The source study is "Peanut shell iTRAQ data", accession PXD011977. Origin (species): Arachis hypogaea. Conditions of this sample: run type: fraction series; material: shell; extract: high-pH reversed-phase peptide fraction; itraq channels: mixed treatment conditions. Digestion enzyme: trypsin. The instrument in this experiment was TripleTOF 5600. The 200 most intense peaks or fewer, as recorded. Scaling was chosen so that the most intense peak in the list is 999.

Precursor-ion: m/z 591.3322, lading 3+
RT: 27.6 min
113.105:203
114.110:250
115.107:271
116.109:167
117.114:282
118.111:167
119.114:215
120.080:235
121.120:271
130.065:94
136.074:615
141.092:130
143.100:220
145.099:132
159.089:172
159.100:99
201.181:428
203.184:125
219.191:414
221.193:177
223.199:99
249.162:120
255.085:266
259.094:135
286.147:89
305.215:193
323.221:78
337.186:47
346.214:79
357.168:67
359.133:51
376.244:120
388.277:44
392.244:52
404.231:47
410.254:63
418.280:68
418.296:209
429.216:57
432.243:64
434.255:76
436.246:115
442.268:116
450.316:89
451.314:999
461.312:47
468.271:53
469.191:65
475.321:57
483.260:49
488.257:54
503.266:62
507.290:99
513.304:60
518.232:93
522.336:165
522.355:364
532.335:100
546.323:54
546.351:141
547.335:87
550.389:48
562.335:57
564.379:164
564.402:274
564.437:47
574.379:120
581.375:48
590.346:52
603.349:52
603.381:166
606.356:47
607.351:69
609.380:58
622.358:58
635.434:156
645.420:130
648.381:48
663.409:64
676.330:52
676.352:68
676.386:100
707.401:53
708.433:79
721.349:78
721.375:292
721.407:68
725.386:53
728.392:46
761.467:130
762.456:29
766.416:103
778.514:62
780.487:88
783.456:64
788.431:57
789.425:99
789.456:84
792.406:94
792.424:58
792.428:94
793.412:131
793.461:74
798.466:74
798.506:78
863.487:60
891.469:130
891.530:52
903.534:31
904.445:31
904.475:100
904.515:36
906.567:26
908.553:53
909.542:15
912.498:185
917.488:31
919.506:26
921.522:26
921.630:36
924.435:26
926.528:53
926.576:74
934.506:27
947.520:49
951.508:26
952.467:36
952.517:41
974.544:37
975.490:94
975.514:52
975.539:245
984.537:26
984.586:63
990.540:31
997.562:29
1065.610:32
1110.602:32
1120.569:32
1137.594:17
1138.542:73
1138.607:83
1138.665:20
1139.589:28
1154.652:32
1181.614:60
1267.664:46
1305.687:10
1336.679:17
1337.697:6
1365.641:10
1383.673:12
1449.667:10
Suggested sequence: [iTRAQ8plex]-LQGWNAYLAK[iTRAQ8plex]
Probability: 0.99
Molecular formula: C69[13C]14H130N20[15N]2O20; Mass error: -27.9 ppm; Intensity explained: 33%; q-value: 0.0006; Measured neutral mass: 1770.975 Da
Labelled peaks: {"113.105": "tag reporter", "114.110": "tag reporter", "115.107": "tag reporter", "116.109": "tag reporter", "117.114": "tag reporter", "118.111": "tag reporter", "119.114": "tag reporter", "121.120": "tag reporter", "136.074": "imm. Y", "159.089": "imm. W", "305.215": "whole tag", "418.296": "b1", "451.314": "y1", "522.355": "y2", "546.351": "b2", "603.381": "b3", "635.434": "y3", "780.487": "y4-H2O", "789.456": "b4", "798.506": "y4", "974.544": "b6", "1120.569": "b7-NH3", "1137.594": "b7"}